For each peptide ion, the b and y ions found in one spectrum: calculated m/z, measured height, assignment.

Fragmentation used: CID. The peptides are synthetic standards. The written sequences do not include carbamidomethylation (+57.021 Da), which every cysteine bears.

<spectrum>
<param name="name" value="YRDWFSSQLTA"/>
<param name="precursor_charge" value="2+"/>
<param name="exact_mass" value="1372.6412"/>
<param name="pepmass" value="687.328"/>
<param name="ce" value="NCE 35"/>
<mz>304.187 320.172 432.245 435.199 519.277 535.738 592.280 606.309 621.278 642.804 753.378 768.346 855.378 939.457 942.410 1054.484 1070.469 1183.553</mz>
<abundance>40 20 30 30 10 40 200 70 90 1000 40 170 60 30 50 30 140 260</abundance>
<label>"y3" "b2" "y4" "b3" "y5" "b8^2" "b9^2" "y6" "b4" "b10^2" "y7" "b5" "b6" "y8" "b7" "y9" "b8" "b9"</label>
</spectrum>

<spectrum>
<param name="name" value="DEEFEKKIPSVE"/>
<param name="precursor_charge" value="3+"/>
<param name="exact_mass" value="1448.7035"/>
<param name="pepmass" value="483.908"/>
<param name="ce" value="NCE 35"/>
<mz>148.060 245.077 247.129 374.119 389.666 400.747 431.214 453.714 465.269 510.256 521.188 538.803 544.298 558.782 602.298 603.324 650.230 651.832 667.846 672.393 800.488 929.530</mz>
<abundance>290 310 30 80 20 70 620 20 200 50 80 70 20 30 150 440 80 1000 30 30 110 60</abundance>
<label>"y1" "b2" "y2" "b3" "b6^2" "y7^2" "y4" "b7^2" "y8^2" "b8^2" "b4" "y9^2" "y5" "b9^2" "b10^2" "y10^2" "b5" "b11^2" "y11^2" "y6" "y7" "y8"</label>
</spectrum>

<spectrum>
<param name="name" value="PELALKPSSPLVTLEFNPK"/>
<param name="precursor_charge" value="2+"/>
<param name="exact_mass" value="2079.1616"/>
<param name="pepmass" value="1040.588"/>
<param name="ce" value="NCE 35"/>
<mz>340.187 411.224 505.277 524.308 634.320 652.403 747.404 778.938 836.488 848.451 861.987 870.998 919.009 923.520 927.540 947.520 967.535 992.062 1020.572 1133.656 1157.656 1232.725 1244.688 1331.721 1333.773 1428.773 1446.857 1556.868 1575.899 1669.952 1722.968 1837.011</mz>
<abundance>30 60 20 100 10 100 20 40 20 50 20 30 20 30 100 20 20 30 20 10 70 40 30 40 10 1000 20 120 40 30 10 40</abundance>
<label>"b3" "b4" "y4" "b5" "y5" "b6" "y6" "y14^2" "b8" "y7" "b16^2" "y16^2" "b17^2" "b9" "y17^2" "y8" "b18^2" "y18^2" "b10" "b11" "y10" "b12" "y11" "y12" "b13" "y13" "b14" "y14" "b15" "y15" "b16" "b17"</label>
</spectrum>

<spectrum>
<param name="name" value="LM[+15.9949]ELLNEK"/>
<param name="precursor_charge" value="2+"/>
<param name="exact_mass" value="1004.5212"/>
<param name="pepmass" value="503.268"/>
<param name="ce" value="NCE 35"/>
<mz>261.127 276.155 373.208 390.198 446.726 616.366 730.380 745.409 859.423 892.444</mz>
<abundance>200 40 40 320 190 270 20 1000 30 100</abundance>
<label>"b2" "y2" "y6^2" "y3" "y7^2" "y5" "b6" "y6" "b7" "y7"</label>
</spectrum>

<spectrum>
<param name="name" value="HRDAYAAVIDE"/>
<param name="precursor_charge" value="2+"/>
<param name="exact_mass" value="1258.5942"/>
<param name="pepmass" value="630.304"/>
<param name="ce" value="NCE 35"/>
<mz>263.087 294.167 357.670 376.171 393.188 409.194 442.722 475.240 480.231 499.264 546.277 556.778 617.314 643.295 714.332 780.377 785.369 884.437 997.521 1112.548</mz>
<abundance>120 20 20 130 220 20 930 60 30 590 40 1000 30 50 90 10 210 640 210 20</abundance>
<label>"y2" "b2" "b6^2" "y3" "b7^2" "b3" "b8^2" "y4" "b4" "b9^2" "y5" "b10^2" "y6" "b5" "b6" "y7" "b7" "b8" "b9" "b10"</label>
</spectrum>

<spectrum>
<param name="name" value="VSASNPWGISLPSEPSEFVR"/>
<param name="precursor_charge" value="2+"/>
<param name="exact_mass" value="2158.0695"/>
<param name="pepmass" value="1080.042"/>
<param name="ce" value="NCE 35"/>
<mz>421.256 459.220 637.330 734.383 742.352 799.373 850.936 863.426 907.957 912.457 950.458 951.473 999.489 1030.508 1047.510 1112.573 1160.595 1247.627 1360.711 1417.732 1425.701 1603.812 1700.864 1984.965</mz>
<abundance>10 10 30 240 20 10 60 20 10 130 20 20 30 10 1000 140 150 520 60 130 80 20 120 10</abundance>
<label>"y3" "b5" "y5" "y6" "b7" "b8" "y15^2" "y7" "y16^2" "b9" "y8" "y17^2" "b10" "y19^2" "y9" "b11" "y10" "y11" "y12" "y13" "b14" "y14" "y15" "b19"</label>
</spectrum>

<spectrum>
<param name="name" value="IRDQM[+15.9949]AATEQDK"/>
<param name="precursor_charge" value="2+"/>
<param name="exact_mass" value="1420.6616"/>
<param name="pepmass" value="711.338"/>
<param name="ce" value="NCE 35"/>
<mz>262.140 270.192 385.219 390.198 620.289 660.313 691.326 731.350 762.363 802.388 903.435 1032.478 1152.484 1160.536 1275.563</mz>
<abundance>167 167 333 500 667 167 333 333 167 833 333 1000 333 333 667</abundance>
<label>"y2" "b2" "b3" "y3" "y5" "b5" "y6" "b6" "y7" "b7" "b8" "b9" "y10" "b10" "b11"</label>
</spectrum>

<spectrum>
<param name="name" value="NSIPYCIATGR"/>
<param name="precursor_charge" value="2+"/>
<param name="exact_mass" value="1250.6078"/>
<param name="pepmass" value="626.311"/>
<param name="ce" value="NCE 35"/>
<mz>202.082 315.166 333.188 404.225 469.232 525.774 840.403 848.397 937.456 1050.540</mz>
<abundance>20 270 10 20 100 80 10 10 1000 30</abundance>
<label>"b2" "b3" "y3" "y4" "y8^2" "y9^2" "y7" "b7" "y8" "y9"</label>
</spectrum>

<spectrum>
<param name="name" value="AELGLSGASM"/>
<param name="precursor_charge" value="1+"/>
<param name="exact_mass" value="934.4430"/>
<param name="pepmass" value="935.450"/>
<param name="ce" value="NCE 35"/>
<mz>314.171 365.149 371.193 452.181 484.277 565.265 571.309 622.286 628.330 699.367 735.371 786.399</mz>
<abundance>20 10 40 150 130 80 200 190 150 1000 450 670</abundance>
<label>"b3" "y4" "b4" "y5" "b5" "y6" "b6" "y7" "b7" "b8" "y8" "b9"</label>
</spectrum>

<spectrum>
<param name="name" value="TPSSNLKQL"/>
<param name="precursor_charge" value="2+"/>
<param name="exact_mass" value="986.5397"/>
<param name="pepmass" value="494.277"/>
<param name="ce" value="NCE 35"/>
<mz>199.108 260.160 286.140 364.701 373.172 388.255 395.227 428.730 443.753 501.340 600.299 615.382 702.414 728.394 789.446 856.452 886.499</mz>
<abundance>240 200 40 20 100 220 100 370 1000 80 310 140 170 900 440 110 30</abundance>
<label>"b2" "y2" "b3" "b7^2" "b4" "y3" "y7^2" "b8^2" "y8^2" "y4" "b6" "y5" "y6" "b7" "y7" "b8" "y8"</label>
</spectrum>

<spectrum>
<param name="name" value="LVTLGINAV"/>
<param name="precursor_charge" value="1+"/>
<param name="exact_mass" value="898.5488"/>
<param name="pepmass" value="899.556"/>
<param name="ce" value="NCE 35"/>
<mz>303.166 314.207 416.250 427.292 473.272 484.313 586.356 597.397 687.404 711.440 782.477</mz>
<abundance>20 20 20 20 90 110 250 300 390 200 1000</abundance>
<label>"y3" "b3" "y4" "b4" "y5" "b5" "y6" "b6" "y7" "b7" "b8"</label>
</spectrum>

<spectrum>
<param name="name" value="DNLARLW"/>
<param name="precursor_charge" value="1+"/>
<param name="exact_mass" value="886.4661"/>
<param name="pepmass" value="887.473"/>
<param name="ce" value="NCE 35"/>
<mz>343.161 414.198 545.319 570.299 658.404 683.383 772.446</mz>
<abundance>30 20 20 140 20 90 1000</abundance>
<label>"b3" "b4" "y4" "b5" "y5" "b6" "y6"</label>
</spectrum>